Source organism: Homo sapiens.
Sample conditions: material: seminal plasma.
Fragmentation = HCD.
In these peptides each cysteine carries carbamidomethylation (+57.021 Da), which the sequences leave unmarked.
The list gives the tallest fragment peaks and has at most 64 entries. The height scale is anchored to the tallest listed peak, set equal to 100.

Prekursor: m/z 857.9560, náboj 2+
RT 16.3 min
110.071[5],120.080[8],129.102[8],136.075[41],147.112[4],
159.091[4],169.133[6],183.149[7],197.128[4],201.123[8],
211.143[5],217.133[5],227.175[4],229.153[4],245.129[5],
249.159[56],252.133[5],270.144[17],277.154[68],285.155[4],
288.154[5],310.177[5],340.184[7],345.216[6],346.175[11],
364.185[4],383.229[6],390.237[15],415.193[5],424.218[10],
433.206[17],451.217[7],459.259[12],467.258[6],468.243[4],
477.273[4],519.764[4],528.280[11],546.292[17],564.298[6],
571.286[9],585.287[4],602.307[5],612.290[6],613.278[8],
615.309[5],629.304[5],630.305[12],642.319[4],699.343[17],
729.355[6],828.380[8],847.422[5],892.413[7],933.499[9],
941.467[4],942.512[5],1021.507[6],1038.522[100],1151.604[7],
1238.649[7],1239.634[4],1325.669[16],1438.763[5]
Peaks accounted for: y1 (147.112) | y2 (310.177) | y3 (424.218) | y4 (571.286) | y5 (642.319) | y6 (699.343) | y7 (828.380) | y8 (941.467) | y9 (1038.522) | y9²⁺ (519.764) | y10 (1151.604) | y11 (1238.649) | y12 (1325.669) | y13 (1438.763) | b2 (277.154) | b3 (390.237) | b4 (477.273) | b5 (564.298) | y1-H2O (129.102) | b4-H2O (459.259) | b5-H2O (546.292) | a2 (249.159) | int IP-CO (183.149) | int IS (201.123) | int IP (211.143) | int LI (227.175) | int ISS-H2O (270.144) | int ISS (288.154) | int PLQ(+0.98) (340.184) | int PLQ(+0.98)GA (468.243) | int PLQ(+0.98)GAF (615.309) | Imm-F (120.080) | Imm-Y (136.075)
Proposed sequence: YLISSIPLQ(+0.98)GAFNYK
Posterior probability: 99%
Formula: C82H123N17O23
Calculated mass: 1713.8978 Da
Error: -0.2 ppm
Intensity explained: 72%
Source protein: Prolactin-inducible protein (PIP, P12273)
Precursor neutral mass: 1713.897 Da